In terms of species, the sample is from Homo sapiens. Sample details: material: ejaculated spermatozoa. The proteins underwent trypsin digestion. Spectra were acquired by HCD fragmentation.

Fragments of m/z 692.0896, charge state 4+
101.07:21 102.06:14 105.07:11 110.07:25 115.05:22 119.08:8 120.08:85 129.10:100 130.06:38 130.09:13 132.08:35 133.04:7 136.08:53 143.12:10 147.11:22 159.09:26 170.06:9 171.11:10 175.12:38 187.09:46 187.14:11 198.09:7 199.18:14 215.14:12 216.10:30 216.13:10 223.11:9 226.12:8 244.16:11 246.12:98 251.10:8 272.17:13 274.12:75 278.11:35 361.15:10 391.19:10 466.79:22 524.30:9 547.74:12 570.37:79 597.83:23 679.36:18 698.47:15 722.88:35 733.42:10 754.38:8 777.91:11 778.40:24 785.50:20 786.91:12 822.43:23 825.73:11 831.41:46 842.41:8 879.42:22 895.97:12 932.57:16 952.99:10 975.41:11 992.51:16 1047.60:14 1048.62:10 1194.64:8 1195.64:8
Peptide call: SWSQEDKNFAQSYFDFSKPGIKR
Match probability: 0.99
Not ruled out: n/a
Modifications: none
Theoretical neutral mass: 2764.3245 Da
Species: Homo sapiens
Residues the ladder does not order: S1-W2, Q4-K7, P19-K22
Peak annotations:
101.07 21 Q immonium
102.06 14 E immonium
105.07 11 unknown
110.07 25 unknown
115.05 22 unknown
119.08 8 unknown
120.08 85 F immonium
129.10 100 unknown
130.06 38 unknown
130.09 13 unknown
132.08 35 unknown
133.04 7 unknown
136.08 53 Y immonium
143.12 10 int(GI-CO)
147.11 22 unknown
159.09 26 W immonium
170.06 9 unknown
171.11 10 int(GI)
175.12 38 y1
187.09 46 unknown
187.14 11 unknown
198.09 7 int(SQ-H2O)
199.18 14 unknown
215.14 12 unknown
216.10 30 int(SQ)
216.13 10 int(SK)
223.11 9 int(SY-CO)
226.12 8 unknown
244.16 11 unknown
246.12 98 a2
251.10 8 int(SY)
272.17 13 unknown
274.12 75 b2
278.11 35 unknown
361.15 10 b3
391.19 10 unknown
466.79 22 y8²⁺
524.30 9 y9²⁺
547.74 12 unknown
570.37 79 y5
597.83 23 y10²⁺
679.36 18 y11²⁺
698.47 15 y6
722.88 35 y12²⁺
733.42 10 unknown
754.38 8 unknown
777.91 11 y13-H2O²⁺
778.40 24 y13-NH3²⁺
785.50 20 y7
786.91 12 y13²⁺
822.43 23 y14²⁺
825.73 11 unknown
831.41 46 y21³⁺
842.41 8 unknown
879.42 22 unknown
895.97 12 y15²⁺
932.57 16 y8
952.99 10 y16²⁺
975.41 11 b8
992.51 16 unknown
1047.60 14 y9
1048.62 10 unknown
1194.64 8 unknown
1195.64 8 unknown